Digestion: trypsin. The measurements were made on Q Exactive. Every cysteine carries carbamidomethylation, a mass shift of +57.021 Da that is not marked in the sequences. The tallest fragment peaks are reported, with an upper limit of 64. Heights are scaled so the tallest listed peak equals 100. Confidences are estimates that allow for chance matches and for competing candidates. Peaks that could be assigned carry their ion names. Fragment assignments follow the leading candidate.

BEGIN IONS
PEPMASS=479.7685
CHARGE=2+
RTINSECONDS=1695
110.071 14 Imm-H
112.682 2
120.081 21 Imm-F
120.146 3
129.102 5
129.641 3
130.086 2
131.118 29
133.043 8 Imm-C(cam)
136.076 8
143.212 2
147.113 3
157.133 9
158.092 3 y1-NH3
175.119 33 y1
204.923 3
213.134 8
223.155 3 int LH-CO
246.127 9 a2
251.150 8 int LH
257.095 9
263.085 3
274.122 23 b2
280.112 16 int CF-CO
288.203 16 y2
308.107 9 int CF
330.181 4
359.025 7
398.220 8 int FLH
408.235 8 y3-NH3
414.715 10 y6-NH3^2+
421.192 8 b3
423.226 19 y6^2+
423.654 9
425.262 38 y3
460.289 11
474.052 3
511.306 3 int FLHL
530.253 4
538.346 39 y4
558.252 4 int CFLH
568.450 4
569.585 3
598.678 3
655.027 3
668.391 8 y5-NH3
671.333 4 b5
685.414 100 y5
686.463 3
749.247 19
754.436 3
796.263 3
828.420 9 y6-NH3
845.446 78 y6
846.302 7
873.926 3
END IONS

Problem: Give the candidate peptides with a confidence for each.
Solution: ICFLHLR
Estimated probability: 99%

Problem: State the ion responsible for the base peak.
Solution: m/z 685.414 represents y5, namely the last 5 residues (FLHLR), charge 1+.

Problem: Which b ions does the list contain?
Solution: b2, b3 and b5.

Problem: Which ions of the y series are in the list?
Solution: y1, y2, y3, y4, y5 and y6.

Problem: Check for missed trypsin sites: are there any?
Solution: There are none.